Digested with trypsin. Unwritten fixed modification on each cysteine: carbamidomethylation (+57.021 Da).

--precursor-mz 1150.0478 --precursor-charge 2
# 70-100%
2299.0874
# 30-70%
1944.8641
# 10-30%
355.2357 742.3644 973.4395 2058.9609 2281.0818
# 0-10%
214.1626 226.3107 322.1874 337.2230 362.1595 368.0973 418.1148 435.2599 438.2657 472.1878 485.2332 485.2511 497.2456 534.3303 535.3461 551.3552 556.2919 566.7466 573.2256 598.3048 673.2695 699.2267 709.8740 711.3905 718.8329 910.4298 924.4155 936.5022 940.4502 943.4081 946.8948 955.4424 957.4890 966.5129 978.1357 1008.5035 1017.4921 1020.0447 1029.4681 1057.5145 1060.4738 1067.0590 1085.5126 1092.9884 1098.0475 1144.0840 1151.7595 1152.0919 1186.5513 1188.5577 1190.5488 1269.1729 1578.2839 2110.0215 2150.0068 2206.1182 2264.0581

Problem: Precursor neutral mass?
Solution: Take the m/z, subtract 1.00728, multiply what remains by 2, and you get 2298.081 Da.

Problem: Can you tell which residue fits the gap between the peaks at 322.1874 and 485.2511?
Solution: That is a gap of 163.0637, so it matches tyrosine (Y) (residue mass 163.0633).

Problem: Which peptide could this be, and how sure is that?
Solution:
1. QLLPVCDTWEDTVWAYFR | firm, 99%

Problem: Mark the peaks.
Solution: 322.1874 is y2 +FR; 485.2511 is y3 +Y; 556.2919 is y4 +A; 742.3644 is y5 +W; 1057.5145 is y8 +DTV; 1186.5513 is y9 +E; 924.4155 is y14^2; 1944.8641 is y15 +P; 1029.4681 is y16^2 +L; 355.2357 is b3 +QLL; 551.3552 is b5 +PV; 711.3905 is b6 +C; 337.2230 is b3-18; 435.2599 is b4-17; 534.3303 is b5-17; 910.4298 is b8-17; 2299.0874 is parent; 472.1878 is internal PVCD

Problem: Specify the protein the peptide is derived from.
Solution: Nuclear pore complex protein Nup107 (NUP107, P57740), residues 437 to 454.

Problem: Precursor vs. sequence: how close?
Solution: Computed m/z 1150.0462, giving +1.4 ppm error.

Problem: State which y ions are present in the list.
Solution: y2, y3, y4, y5, y8, y9, y14, y15 and y16.

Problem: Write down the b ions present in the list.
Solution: b3, b5 and b6.